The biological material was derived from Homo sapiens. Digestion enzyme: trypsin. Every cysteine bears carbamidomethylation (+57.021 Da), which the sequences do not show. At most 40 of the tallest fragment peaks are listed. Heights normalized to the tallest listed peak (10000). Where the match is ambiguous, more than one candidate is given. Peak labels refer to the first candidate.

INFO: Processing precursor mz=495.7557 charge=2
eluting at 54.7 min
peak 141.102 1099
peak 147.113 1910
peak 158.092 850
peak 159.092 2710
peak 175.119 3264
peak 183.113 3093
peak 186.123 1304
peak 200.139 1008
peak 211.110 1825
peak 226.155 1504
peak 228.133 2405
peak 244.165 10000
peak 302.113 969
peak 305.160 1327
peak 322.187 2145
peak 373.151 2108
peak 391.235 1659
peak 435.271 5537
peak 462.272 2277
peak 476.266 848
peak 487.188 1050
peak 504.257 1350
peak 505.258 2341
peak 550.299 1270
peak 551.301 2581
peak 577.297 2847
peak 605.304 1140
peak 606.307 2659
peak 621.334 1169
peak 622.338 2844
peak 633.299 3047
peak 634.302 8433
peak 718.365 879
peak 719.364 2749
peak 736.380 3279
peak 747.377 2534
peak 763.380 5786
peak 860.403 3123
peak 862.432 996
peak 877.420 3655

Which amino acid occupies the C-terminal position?
K, that is, lysine.

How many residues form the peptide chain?
8 amino acid residues.

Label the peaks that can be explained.
147.11 y1, 159.09 Imm-W, 200.14 a2, 211.11 b2-17, 226.16 y2-18, 228.13 b2, 244.17 y2, 373.15 internal WDA, 391.24 y3, 462.27 y4, 577.30 y5, 763.38 y6, 877.42 y7

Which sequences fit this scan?
1. LNWDAFPK - 0.99

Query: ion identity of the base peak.
The m/z 244.165 peak is y2, meaning the last 2 residues (PK), charge 1+.

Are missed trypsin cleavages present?
No.